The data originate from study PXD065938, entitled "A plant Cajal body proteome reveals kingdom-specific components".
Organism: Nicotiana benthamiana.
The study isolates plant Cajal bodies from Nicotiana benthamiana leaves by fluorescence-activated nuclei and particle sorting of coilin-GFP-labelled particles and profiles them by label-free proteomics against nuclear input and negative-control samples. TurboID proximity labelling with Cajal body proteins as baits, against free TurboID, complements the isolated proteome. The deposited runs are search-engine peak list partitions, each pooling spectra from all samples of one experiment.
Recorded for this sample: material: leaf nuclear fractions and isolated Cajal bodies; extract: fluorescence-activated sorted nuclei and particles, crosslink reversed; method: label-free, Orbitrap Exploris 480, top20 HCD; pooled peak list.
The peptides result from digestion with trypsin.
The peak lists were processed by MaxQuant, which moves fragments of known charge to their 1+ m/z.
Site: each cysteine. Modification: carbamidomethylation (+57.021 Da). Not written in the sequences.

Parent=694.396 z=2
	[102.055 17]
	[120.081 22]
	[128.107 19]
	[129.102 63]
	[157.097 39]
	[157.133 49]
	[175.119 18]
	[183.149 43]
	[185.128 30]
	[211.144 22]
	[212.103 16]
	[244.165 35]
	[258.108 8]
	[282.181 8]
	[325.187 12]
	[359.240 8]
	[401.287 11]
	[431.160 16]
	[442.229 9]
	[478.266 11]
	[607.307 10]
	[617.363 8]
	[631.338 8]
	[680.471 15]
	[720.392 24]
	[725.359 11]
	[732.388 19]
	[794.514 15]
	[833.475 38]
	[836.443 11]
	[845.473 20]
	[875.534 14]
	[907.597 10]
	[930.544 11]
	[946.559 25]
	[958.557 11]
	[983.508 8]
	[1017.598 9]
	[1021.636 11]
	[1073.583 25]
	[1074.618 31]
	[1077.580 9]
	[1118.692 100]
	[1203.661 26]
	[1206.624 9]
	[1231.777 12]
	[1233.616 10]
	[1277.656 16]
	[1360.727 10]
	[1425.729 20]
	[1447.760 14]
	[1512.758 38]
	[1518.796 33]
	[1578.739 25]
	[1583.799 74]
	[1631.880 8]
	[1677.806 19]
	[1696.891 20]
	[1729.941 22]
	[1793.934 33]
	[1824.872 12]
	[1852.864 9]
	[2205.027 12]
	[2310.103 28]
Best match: ALEGAIILESFPK (99%)
Chemical formula: C65H106N14O19
Calculated monoisotopic mass: 1386.7759 Da
Intensity explained: 30%
Bonds covered: 9 of 12
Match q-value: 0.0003
Peaks accounted for: 244.165 = y2+ | 478.266 = y4+ | 607.307 = y5+ | 720.392 = y6+ | 833.475 = y7+ | 946.559 = y8+ | 1017.598 = y9+ | 1074.618 = y10+ | 1203.661 = y11+ | 185.128 = b2+ | 442.229 = b5+ | 129.102 = y1-H2O+ | 157.133 = a2+ | 258.108 = internal EGA | 102.055 = imm(E) | 120.081 = imm(F)